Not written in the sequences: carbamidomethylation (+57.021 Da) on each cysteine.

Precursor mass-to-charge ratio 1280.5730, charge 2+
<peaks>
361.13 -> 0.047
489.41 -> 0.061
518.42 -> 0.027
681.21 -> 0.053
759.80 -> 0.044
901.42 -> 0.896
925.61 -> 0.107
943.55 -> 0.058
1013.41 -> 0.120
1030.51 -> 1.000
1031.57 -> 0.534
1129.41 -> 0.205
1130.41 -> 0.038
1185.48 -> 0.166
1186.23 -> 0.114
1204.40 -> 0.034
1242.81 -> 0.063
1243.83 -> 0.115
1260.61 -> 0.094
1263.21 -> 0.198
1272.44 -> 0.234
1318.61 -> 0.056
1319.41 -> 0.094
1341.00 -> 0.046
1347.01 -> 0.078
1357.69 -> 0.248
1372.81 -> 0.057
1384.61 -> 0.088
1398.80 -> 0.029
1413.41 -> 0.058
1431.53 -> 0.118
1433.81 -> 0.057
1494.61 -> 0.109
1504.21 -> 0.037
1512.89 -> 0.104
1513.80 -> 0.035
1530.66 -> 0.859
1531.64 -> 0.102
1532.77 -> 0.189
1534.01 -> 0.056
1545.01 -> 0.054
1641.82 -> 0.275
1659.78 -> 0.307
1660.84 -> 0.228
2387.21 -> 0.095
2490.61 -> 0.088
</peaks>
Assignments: 361.13 is y2, 489.41 is y4, 901.42 is y8, 1013.41 is y9-NH3, 1030.51 is y9, 1031.57 is y9+i, 1129.41 is y10, 1130.41 is y10+i, 1185.48 is b11-H2O, 1242.81 is y11, 1272.44 is parent-NH3^2, 1318.61 is b12, 1357.69 is y12, 1413.41 is b13-H2O, 1431.53 is b13, 1512.89 is b14-H2O, 1530.66 is b14, 1531.64 is b14+i, 1641.82 is b15-H2O, 1659.78 is b15, 1660.84 is b15+i
Possible identities:
1. NDAETLIMESVDLVEPEGEGAWR: 90%
Mods: none
Molecular formula: C109H170N28O41S
Theoretical neutral mass: 2559.1799 Da
Intensity explained: 75%
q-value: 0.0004
Protein's organism: Desulfococcus multivorans
Observed mass: 2559.131 Da

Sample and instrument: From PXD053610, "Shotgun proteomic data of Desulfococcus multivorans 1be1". Derived from Desulfococcus multivorans DSM 2059. The sample: strain: 1be1 (DSM 2059); material: cells; extract: whole-cell lysate, tryptic digest (soluble proteins, shotgun). The proteins were cleaved with trypsin. The data come from Bruker Daltonics amaZon series. Fragment masses are of low resolution, good to about 0.5 m/z.